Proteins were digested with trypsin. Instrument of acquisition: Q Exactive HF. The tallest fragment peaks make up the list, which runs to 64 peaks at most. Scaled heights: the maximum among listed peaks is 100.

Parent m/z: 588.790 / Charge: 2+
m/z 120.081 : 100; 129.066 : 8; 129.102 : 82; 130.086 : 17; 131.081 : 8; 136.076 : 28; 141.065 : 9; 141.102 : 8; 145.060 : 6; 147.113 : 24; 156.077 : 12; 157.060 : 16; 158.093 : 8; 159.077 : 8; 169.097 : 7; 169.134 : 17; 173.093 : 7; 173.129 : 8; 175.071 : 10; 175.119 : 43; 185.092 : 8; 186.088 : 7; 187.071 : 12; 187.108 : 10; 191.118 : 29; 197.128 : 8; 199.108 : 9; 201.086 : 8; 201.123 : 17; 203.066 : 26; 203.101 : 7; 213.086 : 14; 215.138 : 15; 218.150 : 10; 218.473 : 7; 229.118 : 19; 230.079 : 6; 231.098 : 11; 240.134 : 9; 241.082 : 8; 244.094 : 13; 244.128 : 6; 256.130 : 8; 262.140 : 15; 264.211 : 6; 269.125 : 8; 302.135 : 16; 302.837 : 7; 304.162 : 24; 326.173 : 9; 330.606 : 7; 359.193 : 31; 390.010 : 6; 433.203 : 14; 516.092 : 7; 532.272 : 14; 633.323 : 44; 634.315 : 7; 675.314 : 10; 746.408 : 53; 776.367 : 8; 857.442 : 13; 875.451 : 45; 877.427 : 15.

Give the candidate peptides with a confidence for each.
SDVELTVEER [0.99]

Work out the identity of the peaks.
158.09 (y1-NH3), 175.07 (a2), 175.12 (y1), 203.07 (b2), 302.14 (b3), 304.16 (y2), 433.20 (y3), 532.27 (y4), 633.32 (y5), 746.41 (y6), 857.44 (y7-H2O), 875.45 (y7)

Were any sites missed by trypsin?
Zero missed sites.